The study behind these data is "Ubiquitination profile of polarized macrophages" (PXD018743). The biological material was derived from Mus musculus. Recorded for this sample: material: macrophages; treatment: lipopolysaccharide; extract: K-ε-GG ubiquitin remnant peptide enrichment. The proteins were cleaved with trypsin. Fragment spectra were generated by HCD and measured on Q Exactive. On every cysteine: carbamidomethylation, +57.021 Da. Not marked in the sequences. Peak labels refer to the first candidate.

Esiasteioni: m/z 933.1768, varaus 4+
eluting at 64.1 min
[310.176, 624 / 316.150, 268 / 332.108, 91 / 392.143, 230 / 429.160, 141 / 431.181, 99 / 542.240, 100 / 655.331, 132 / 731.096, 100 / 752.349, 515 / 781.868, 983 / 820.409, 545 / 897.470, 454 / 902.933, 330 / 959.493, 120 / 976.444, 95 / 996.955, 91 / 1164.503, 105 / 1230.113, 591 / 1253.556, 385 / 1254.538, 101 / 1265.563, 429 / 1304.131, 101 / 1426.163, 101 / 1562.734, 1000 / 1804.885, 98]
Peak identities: 310.176 = y(2), 316.150 = b(3), 332.108 = int(DDT), 429.160 = int(PESD), 431.181 = b(4), 655.331 = int(PESDIL), 752.349 = y(6), 781.868 = y(14)^2+, 820.409 = y(21)^3+, 902.933 = y(15)^2+, 959.493 = y(16)^2+, 976.444 = y(8), 1164.503 = y(10), 1230.113 = y(21)^2+, 1265.563 = y(11), 1562.734 = y(14), 1804.885 = y(15)
Best match: SIDDTSNFDEFPESDILK[+114.0429]PTVTTSSHPETDYK
Est. probability: 90%
Other contenders: none
Molecular formula: C161H241N39O63
Calculated monoisotopic mass: 3728.6853 Da
Mass error: -1.9 ppm
Share of listed intensity explained: 79%
Species: Mus musculus